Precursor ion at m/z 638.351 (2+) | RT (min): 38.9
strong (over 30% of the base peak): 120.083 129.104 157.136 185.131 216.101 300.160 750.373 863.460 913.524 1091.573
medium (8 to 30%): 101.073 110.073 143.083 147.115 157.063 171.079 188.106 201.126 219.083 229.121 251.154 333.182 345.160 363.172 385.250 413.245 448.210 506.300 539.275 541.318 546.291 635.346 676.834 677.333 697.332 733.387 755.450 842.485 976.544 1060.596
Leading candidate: AIDLLDESGSKK - 0.99
Order not shown by the fragments: A1-I2, S8-K11
Marked peaks: 157.136 a2, 300.160 b3, 1091.573 y10, 863.460 y8, 750.373 y7, 129.104 y1-H2O, 185.131 b2, 413.245 b4, 546.291 y10^2, 976.544 y9, 147.115 y1, 201.126 ID-CO internal, 635.346 y6, 229.121 ID internal, 506.300 y5, 385.250 a4

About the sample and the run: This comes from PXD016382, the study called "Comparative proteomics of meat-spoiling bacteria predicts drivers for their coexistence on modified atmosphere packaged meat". Conditions of this sample: material: bacterial cells; medium: meat simulation medium; time: exponential growth phase. Proteins were proteolysed with trypsin. MS instrument: Q Exactive HF-X | fragmentation: HCD.